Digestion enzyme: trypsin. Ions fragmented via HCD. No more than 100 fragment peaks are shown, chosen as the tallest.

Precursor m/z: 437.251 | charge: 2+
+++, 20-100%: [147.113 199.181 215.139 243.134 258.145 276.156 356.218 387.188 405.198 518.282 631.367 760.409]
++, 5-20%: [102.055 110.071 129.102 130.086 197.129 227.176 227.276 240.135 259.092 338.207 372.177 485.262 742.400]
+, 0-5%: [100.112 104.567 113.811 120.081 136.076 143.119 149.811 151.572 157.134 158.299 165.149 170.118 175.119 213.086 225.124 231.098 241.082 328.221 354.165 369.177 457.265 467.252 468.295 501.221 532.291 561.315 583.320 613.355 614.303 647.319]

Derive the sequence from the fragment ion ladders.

Precursor (2+) at m/z 437.251: neutral mass 872.487 Da.

From a start of water plus a proton (19.018), the y ions read from the C-terminal end:
y1 147.113: +128.095 = K
y2 276.156: +129.043 = E
y3 405.198: +129.042 = E
y4 518.282: +113.084 = L/I
y5 631.367: +113.085 = L/I
y6 760.409: +129.042 = E
Between the last y ion and the whole peptide (MH+): 113.09 = L/I

b series, N-terminal end first, starting from the mass of a proton (1.007):
b2 243.134: +242.127 = possibly E + L/I, or K + N (order not shown)
b3 356.218: +113.084 = L/I

The assignment is IELIEEK, and calculation gives its mass as 872.485 Da. These steps cannot tell L from I.

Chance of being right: 99%
Ion assignments: 102.06 (imm E), 129.10 (y1-H2O), 130.09 (y1-NH3), 147.11 (y1), 199.18 (internal LI-CO), 215.14 (a2), 225.12 (b2-H2O), 227.18 (internal LI), 231.10 (internal EE-CO), 241.08 (internal EE-H2O), 243.13 (b2), 258.15 (y2-H2O), 259.09 (internal EE), 276.16 (y2), 328.22 (a3), 338.21 (b3-H2O), 354.17 (internal IEE-H2O), 356.22 (b3), 372.18 (internal IEE), 387.19 (y3-H2O), 405.20 (y3), 485.26 (internal ELIE), 518.28 (y4), 613.36 (y5-H2O), 631.37 (y5), 742.40 (y6-H2O), 760.41 (y6)